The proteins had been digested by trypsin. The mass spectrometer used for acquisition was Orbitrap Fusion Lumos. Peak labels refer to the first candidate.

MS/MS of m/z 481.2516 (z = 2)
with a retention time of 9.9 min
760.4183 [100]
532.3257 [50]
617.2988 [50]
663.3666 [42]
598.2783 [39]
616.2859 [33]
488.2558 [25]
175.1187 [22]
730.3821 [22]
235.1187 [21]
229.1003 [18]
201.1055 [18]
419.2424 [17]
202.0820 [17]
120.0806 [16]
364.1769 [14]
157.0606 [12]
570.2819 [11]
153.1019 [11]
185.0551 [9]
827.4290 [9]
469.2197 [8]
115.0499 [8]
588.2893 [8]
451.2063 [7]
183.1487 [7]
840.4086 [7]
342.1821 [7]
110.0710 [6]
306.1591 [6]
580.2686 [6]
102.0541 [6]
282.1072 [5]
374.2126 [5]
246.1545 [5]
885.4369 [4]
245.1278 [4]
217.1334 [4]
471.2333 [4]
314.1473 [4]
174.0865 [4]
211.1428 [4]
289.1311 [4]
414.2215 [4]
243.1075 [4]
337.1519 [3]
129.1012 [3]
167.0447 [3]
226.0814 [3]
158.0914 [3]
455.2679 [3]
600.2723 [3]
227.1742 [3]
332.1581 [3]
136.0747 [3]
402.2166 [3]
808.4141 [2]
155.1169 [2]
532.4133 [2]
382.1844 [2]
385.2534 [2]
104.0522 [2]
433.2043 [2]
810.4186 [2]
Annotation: y1 +R = 175.12, y2 +M = 306.16, y3 +L = 419.24, y4 +I = 532.33, y5 +M = 663.37, y6 +P = 760.42, b2 +SN = 202.08, y1-NH3 = 158.09, y2-NH3 = 289.13, y3-NH3 = 402.22, b2-NH3 = 185.06, b3-NH3 = 282.11, a2 = 174.09, int(PMI) = 342.18, int(PMIL) = 455.27, M immonium = 104.05
Interpretation: SNPMILMR (almost certain)
PTMs: none
Elemental formula: C40H72N12O11S2
Precursor error: +0.2 ppm
Cleavages seen: 6 of 7
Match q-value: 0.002
Precursor neutral mass: 960.489 Da
Stretches of unproven order: S1-N2